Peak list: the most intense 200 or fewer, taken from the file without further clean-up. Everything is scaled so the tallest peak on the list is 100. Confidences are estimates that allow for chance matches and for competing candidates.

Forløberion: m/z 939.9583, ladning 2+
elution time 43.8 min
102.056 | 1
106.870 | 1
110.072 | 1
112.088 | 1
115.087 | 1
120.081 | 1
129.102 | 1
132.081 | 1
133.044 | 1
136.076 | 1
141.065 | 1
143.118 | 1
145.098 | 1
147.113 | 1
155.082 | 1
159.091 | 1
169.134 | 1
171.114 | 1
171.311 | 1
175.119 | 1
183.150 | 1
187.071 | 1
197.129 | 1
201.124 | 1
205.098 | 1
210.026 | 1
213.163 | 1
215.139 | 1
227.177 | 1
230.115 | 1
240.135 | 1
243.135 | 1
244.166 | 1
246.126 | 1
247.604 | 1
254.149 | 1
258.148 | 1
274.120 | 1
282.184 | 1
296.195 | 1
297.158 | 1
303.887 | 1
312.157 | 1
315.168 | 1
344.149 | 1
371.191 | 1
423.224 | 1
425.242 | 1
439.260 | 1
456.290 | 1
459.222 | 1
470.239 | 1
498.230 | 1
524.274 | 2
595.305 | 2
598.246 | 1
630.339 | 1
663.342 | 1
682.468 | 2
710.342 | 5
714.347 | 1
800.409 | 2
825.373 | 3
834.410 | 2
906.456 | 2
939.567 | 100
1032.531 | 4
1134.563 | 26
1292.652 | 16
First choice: EISWAGTPVIDDATFEK
Assignment confidence: 99%
PTMs: none
Theoretical neutral mass: 1877.9047 Da
Explained intensity: 34%
Protein: Uncharacterized protein (PPAR00522_LOCUS5648, A0A7S0UU72)
Protein positions: 204-220
Neutral mass: 1877.902 Da
Peak labels: a1 at 102.056; imm(F) at 120.081; y1-H2O at 129.102; y1 at 147.113; imm(W) at 159.091; PV-CO internal at 169.134; DA internal at 187.071; PV internal at 197.129; IS internal at 201.124; VI internal at 213.163; a2 at 215.139; AGT internal at 230.115; b2 at 243.135; SW-CO internal at 246.126; y2-H2O at 258.148; SW internal at 274.120; b3-H2O at 312.157; IDD internal at 344.149; y3 at 423.224; PVID internal at 425.242; b4-H2O at 498.230; y4 at 524.274; y5 at 595.305; y6 at 710.342; y7 at 825.373; y10 at 1134.563; y12 at 1292.652

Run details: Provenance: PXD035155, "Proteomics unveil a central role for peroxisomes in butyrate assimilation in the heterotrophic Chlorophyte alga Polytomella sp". This sample is of Polytomella sp. SAG 198.80 origin. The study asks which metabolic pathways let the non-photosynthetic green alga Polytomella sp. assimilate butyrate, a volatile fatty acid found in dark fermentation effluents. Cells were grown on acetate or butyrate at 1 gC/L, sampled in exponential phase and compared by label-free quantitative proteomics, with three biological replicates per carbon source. Conditions of this sample: strain: SAG 198.80; material: cells; medium: HBP medium with butyrate (1 gC/L); time: exponential growth phase. The peptides come from proteins digested with trypsin. The spectra were recorded on Q Exactive HF.